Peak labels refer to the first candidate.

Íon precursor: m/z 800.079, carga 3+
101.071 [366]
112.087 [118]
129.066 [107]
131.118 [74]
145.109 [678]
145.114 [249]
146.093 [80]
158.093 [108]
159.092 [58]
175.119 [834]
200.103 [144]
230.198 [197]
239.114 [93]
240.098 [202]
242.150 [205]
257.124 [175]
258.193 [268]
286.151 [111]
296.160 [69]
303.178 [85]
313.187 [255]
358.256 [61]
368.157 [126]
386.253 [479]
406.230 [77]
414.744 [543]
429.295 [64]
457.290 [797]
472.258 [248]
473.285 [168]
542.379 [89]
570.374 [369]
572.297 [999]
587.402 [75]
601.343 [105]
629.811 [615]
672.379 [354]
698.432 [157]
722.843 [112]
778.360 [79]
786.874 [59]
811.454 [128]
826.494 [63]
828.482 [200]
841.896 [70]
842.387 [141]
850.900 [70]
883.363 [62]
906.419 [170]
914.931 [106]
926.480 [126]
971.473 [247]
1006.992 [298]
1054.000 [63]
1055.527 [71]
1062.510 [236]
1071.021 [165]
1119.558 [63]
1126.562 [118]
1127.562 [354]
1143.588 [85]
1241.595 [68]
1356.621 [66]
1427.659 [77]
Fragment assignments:
101.07	immonium Q
112.09	immonium R-NH3
145.11	whole tag
158.09	y(1)-NH3
175.12	y(1)
200.10	internal QA
230.20	a(1)
242.15	internal LQ
257.12	internal QQ
258.19	b(1)
286.15	y(2)-NH3
303.18	y(2)
313.19	internal QAL
358.26	a(2)
386.25	b(2)
406.23	y(7)-NH3²⁺
414.74	y(7)²⁺
429.30	a(3)
457.29	b(3)
472.26	y(8)²⁺
473.29	y(4)
542.38	a(4)
570.37	b(4)
572.30	y(10)²⁺
601.34	y(5)
629.81	y(11)²⁺
672.38	y(6)
698.43	b(5)
722.84	y(13)²⁺
778.36	y(14)-NH3²⁺
786.87	y(14)²⁺
811.45	y(7)-NH3
826.49	b(6)
828.48	y(7)
841.90	y(15)-H2O²⁺
842.39	y(15)-NH3²⁺
850.90	y(15)²⁺
906.42	y(16)-NH3²⁺
914.93	y(16)²⁺
926.48	y(8)-NH3
971.47	y(17)²⁺
1006.99	y(18)²⁺
1055.53	y(9)-NH3
1062.51	y(19)-NH3²⁺
1071.02	y(19)²⁺
1126.56	y(10)-NH3
1143.59	y(10)
1241.60	y(11)-NH3
1356.62	y(12)-NH3
1427.66	y(13)-NH3
Putative peptide: [iTRAQ4plex]-IQALQQQADDAEDRAQGLQR (prob. 99%)
PTMs: an iTRAQ 4-plex tag on the N-terminus
Calculated monoisotopic mass: 2397.2118 Da
Organism: Mus musculus
Measured neutral mass: 2397.215 Da
Order not shown by the fragments: A8-D9, A11-E12, G17-L18

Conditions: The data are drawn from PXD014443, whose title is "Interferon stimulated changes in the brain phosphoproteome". The sample is from Mus musculus. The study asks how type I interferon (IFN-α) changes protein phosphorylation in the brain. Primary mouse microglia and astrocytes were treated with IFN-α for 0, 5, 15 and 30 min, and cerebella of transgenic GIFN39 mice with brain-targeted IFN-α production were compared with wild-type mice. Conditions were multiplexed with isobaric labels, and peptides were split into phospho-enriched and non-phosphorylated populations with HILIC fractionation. Sample details: material: primary astrocytes; extract: singly phosphorylated peptides; fraction: 2. The proteins were cleaved with trypsin. Run on Q Exactive.